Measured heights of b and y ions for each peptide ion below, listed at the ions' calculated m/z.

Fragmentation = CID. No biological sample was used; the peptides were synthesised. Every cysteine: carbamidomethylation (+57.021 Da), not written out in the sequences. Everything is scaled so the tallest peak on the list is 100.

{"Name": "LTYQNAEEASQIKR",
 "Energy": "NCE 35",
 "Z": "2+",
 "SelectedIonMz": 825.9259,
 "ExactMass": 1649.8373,
 "ions": [[303.214,8,"y2+"],[378.202,2,"b3+"],[416.238,13,"y7++"],[416.298,13,"y3+"],[506.261,5,"b4+"],[516.278,3,"y9++"],[544.357,12,"y4+"],[573.299,8,"y10++"],[620.304,9,"b5+"],[631.389,41,"y5+"],[637.328,16,"y11++"],[691.341,8,"b6+"],[702.426,58,"y6+"],[718.860,100,"y12++"],[769.384,31,"y13++"],[820.384,1,"b7+"],[831.468,19,"y7+"],[949.426,4,"b8+"],[960.511,60,"y8+"],[1020.463,5,"b9+"],[1031.548,47,"y9+"],[1107.495,2,"b10+"],[1145.591,61,"y10+"],[1235.554,4,"b11+"],[1273.650,9,"y11+"],[1348.638,7,"b12+"],[1436.713,6,"y12+"],[1476.733,1,"b13+"],[1537.760,1,"y13+"]]}

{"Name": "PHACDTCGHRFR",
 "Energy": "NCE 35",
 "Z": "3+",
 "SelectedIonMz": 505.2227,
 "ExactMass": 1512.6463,
 "ions": [[175.119,1,"y1+"],[233.597,1,"b4++"],[235.119,33,"b2+"],[239.648,1,"y3++"],[306.156,2,"b3+"],[308.177,1,"y4++"],[322.187,1,"y2+"],[336.688,1,"y5++"],[341.634,1,"b6++"],[450.160,1,"b8++"],[466.187,2,"b4+"],[467.227,67,"y7++"],[518.690,1,"b9++"],[524.741,2,"y8++"],[581.214,16,"b5+"],[596.740,2,"b10++"],[604.756,25,"y9++"],[615.347,1,"y4+"],[640.275,100,"y10++"],[670.275,2,"b11++"],[672.369,1,"y5+"],[708.804,18,"y11++"],[832.399,1,"y6+"],[842.292,1,"b7+"],[899.313,1,"b8+"],[933.447,1,"y7+"],[1036.372,1,"b9+"]]}

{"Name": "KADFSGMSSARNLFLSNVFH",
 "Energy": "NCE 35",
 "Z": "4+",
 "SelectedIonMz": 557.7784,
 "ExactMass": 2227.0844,
 "ions": [[156.077,1,"y1+"],[158.087,1,"b3++"],[200.139,1,"b2+"],[258.632,1,"y4++"],[275.137,1,"b5++"],[302.148,7,"y5++"],[303.145,5,"y2+"],[315.166,1,"b3+"],[358.690,16,"y6++"],[369.168,3,"b7++"],[380.182,1,"b11+++"],[402.214,6,"y3+"],[412.684,4,"b8++"],[416.228,1,"y10+++"],[418.196,3,"b12+++"],[432.224,5,"y7++"],[455.891,24,"b13+++"],[456.200,24,"b9++"],[462.235,2,"b4+"],[491.719,6,"b10++"],[504.914,35,"b14+++"],[516.257,16,"y4+"],[541.608,8,"y14+++"],[542.608,54,"b15+++"],[545.788,9,"y9++"],[549.267,100,"b5+"],[569.769,2,"b11++"],[571.619,10,"b16+++"],[589.626,2,"y16+++"],[603.289,54,"y5+"],[606.288,11,"b6+"],[609.633,3,"b17+++"],[626.791,13,"b12++"],[638.649,2,"y17+++"],[642.656,10,"b18+++"],[659.357,6,"y11++"],[683.333,86,"b13++"],[691.679,4,"b19+++"],[700.670,4,"y19+++"],[702.873,10,"y12++"],[716.373,37,"y6+"],[737.329,18,"b7+"],[746.389,18,"y13++"],[756.867,99,"b14++"],[811.909,1,"y14++"],[813.409,23,"b15++"],[824.361,1,"b8+"],[840.420,1,"y15++"],[856.925,3,"b16++"],[863.441,3,"y7+"],[883.936,1,"y16++"],[911.393,1,"b9+"],[913.946,3,"b17++"],[957.470,1,"y17++"],[963.481,1,"b18++"],[982.430,1,"b10+"],[1050.502,1,"y19++"]]}

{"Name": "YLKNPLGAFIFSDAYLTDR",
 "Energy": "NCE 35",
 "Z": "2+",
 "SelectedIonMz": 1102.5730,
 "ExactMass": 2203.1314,
 "ions": [[391.194,3,"y3+"],[405.250,2,"b3+"],[504.278,4,"y4+"],[519.293,27,"b4+"],[544.256,1,"y9++"],[559.324,1,"b10++"],[616.345,1,"b5+"],[667.341,6,"y5+"],[674.333,1,"y11++"],[676.374,1,"b12++"],[709.851,1,"y12++"],[729.429,7,"b6+"],[733.888,1,"b13++"],[738.362,30,"y13++"],[738.378,30,"y6+"],[769.406,2,"b14++"],[786.451,4,"b7+"],[794.904,1,"y14++"],[843.430,8,"y15++"],[853.405,7,"y7+"],[857.488,12,"b8+"],[900.452,3,"y16++"],[907.480,1,"b16++"],[940.437,20,"y8+"],[958.004,1,"b17++"],[1004.556,12,"b9+"],[1021.041,6,"y18++"],[1087.505,38,"y9+"],[1117.641,10,"b10+"],[1200.589,30,"y10+"],[1264.709,9,"b11+"],[1347.658,45,"y11+"],[1351.741,3,"b12+"],[1418.695,17,"y12+"],[1466.768,18,"b13+"],[1475.717,41,"y13+"],[1537.805,3,"b14+"],[1588.801,7,"y14+"],[1685.853,100,"y15+"],[1700.868,4,"b15+"],[1799.896,31,"y16+"],[1813.952,4,"b16+"],[1915.000,1,"b17+"],[1927.991,1,"y17+"]]}

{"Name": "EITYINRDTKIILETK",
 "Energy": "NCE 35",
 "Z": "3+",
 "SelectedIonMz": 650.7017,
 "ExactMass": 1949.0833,
 "ions": [[189.105,1,"y3++"],[243.134,3,"b2+"],[248.160,23,"y2+"],[302.189,1,"y5++"],[344.182,2,"b3+"],[377.203,2,"y3+"],[422.779,4,"y7++"],[473.303,81,"y8++"],[490.287,8,"y4+"],[503.254,1,"b8++"],[507.245,2,"b4+"],[603.371,19,"y5+"],[608.867,4,"y10++"],[617.825,3,"b10++"],[620.329,4,"b5+"],[665.888,13,"y11++"],[674.367,4,"b11++"],[716.455,38,"y6+"],[722.430,16,"y12++"],[730.909,8,"b12++"],[734.372,1,"b6+"],[787.451,4,"b13++"],[803.962,24,"y13++"],[844.550,5,"y7+"],[851.972,39,"b14++"],[854.486,100,"y14++"],[890.473,2,"b7+"],[902.496,7,"b15++"],[911.028,2,"y15++"],[945.598,2,"y8+"],[1005.500,34,"b8+"],[1060.625,1,"y9+"],[1106.548,6,"b9+"],[1216.726,2,"y10+"],[1234.643,1,"b10+"],[1330.769,1,"y11+"],[1347.727,1,"b11+"],[1443.853,1,"y12+"],[1460.811,1,"b12+"],[1573.895,1,"b13+"]]}

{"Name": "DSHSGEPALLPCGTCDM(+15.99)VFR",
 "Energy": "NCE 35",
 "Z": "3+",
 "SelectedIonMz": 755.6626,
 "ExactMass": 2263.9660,
 "ions": [[307.114,1,"b6++"],[322.187,1,"y2+"],[340.125,1,"b3+"],[342.163,1,"y5++"],[355.641,1,"b7++"],[391.159,1,"b8++"],[421.256,1,"y3+"],[422.178,1,"y6++"],[427.157,1,"b4+"],[447.701,9,"b9++"],[472.702,1,"y7++"],[484.179,1,"b5+"],[501.213,1,"y8++"],[504.243,25,"b10++"],[552.770,1,"b11++"],[568.291,1,"y4+"],[581.228,1,"y9++"],[613.221,2,"b6+"],[629.754,100,"y10++"],[632.785,3,"b12++"],[661.296,1,"b13++"],[683.318,2,"y5+"],[686.296,8,"y11++"],[710.274,1,"b7+"],[711.820,2,"b14++"],[742.838,1,"y12++"],[778.357,1,"y13++"],[781.311,3,"b8+"],[791.835,2,"b15++"],[826.883,2,"y14++"],[843.349,2,"y6+"],[849.348,1,"b16++"],[891.405,1,"y15++"],[894.395,16,"b9+"],[919.915,1,"y16++"],[922.866,1,"b17++"],[944.396,1,"y7+"],[963.431,1,"y17++"],[972.400,5,"b18++"],[1001.418,3,"y8+"],[1007.479,45,"b10+"],[1045.934,5,"b19++"],[1075.477,1,"y19++"],[1104.532,1,"b11+"],[1161.449,1,"y9+"],[1258.501,21,"y10+"],[1264.563,1,"b12+"],[1321.584,1,"b13+"],[1371.585,1,"y11+"],[1422.632,1,"b14+"]]}

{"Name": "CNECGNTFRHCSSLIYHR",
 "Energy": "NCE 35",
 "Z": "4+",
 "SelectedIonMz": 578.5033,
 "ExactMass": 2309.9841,
 "ions": [[175.119,4,"y1+"],[196.780,1,"y4+++"],[238.124,4,"y3++"],[275.081,7,"b2+"],[294.666,9,"y4++"],[312.178,7,"y2+"],[345.840,1,"y8+++"],[351.208,4,"y5++"],[391.526,2,"y9+++"],[394.724,3,"y6++"],[404.123,8,"b3+"],[426.170,3,"b10+++"],[438.240,2,"y7++"],[475.241,42,"y3+"],[479.513,5,"b11+++"],[492.582,5,"y11+++"],[508.524,15,"b12+++"],[518.256,6,"y8++"],[537.535,13,"b13+++"],[564.279,19,"y13+++"],[570.221,100,"b9++"],[575.229,1,"b14+++"],[583.286,3,"y14+++"],[586.785,2,"y9++"],[588.325,27,"y4+"],[612.924,4,"b15+++"],[621.176,1,"b5+"],[636.630,43,"y15+++"],[638.751,9,"b10++"],[667.278,4,"b16+++"],[679.644,38,"y16+++"],[701.409,13,"y5+"],[717.658,12,"y17+++"],[735.219,13,"b6+"],[738.370,9,"y11++"],[762.282,5,"b12++"],[788.441,17,"y6+"],[805.798,9,"b13++"],[836.266,2,"b7+"],[845.915,2,"y13++"],[862.340,21,"b14++"],[874.426,3,"y14++"],[875.473,5,"y7+"],[918.882,6,"b15++"],[983.335,1,"b8+"],[1000.414,4,"b16++"],[1035.504,1,"y8+"],[1139.436,1,"b9+"],[1172.563,1,"y9+"]]}

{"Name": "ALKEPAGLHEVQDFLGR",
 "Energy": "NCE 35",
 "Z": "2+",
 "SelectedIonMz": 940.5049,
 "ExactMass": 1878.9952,
 "ions": [[313.223,3,"b3+"],[345.224,2,"y3+"],[442.266,25,"b4+"],[459.264,1,"b9++"],[482.248,1,"y8++"],[492.293,33,"y4+"],[523.785,1,"b10++"],[539.319,1,"b5+"],[550.778,2,"y9++"],[573.319,1,"b11++"],[607.320,7,"y5+"],[610.356,3,"b6+"],[635.831,3,"y11++"],[637.349,1,"b12++"],[667.377,3,"b7+"],[671.349,3,"y12++"],[719.875,36,"y13++"],[735.378,13,"y6+"],[768.396,2,"b14++"],[780.461,10,"b8+"],[784.397,16,"y14++"],[824.938,2,"b15++"],[834.447,18,"y7+"],[853.449,3,"b16++"],[904.986,12,"y16++"],[917.520,12,"b9+"],[963.489,16,"y8+"],[1046.563,9,"b10+"],[1100.548,42,"y9+"],[1145.631,8,"b11+"],[1213.632,9,"y10+"],[1270.654,18,"y11+"],[1273.690,6,"b12+"],[1341.691,5,"y12+"],[1388.717,28,"b13+"],[1438.744,100,"y13+"],[1535.785,3,"b14+"],[1567.786,9,"y14+"],[1648.869,3,"b15+"],[1695.881,1,"y15+"],[1705.891,4,"b16+"],[1808.965,1,"y16+"]]}

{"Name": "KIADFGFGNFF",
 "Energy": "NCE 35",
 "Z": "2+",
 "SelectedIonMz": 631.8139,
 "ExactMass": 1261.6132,
 "ions": [[242.186,2,"b2+"],[288.163,1,"b5++"],[313.155,24,"y2+"],[313.223,24,"b3+"],[390.208,1,"b7++"],[418.719,1,"b8++"],[427.198,1,"y3+"],[428.250,19,"b4+"],[475.740,3,"b9++"],[484.219,10,"y4+"],[549.274,100,"b10++"],[575.319,25,"b5+"],[688.309,21,"y6+"],[779.409,36,"b7+"],[835.377,20,"y7+"],[836.430,12,"b8+"],[950.404,47,"y8+"],[950.473,47,"b9+"],[1021.441,6,"y9+"],[1097.542,30,"b10+"],[1134.526,1,"y10+"]]}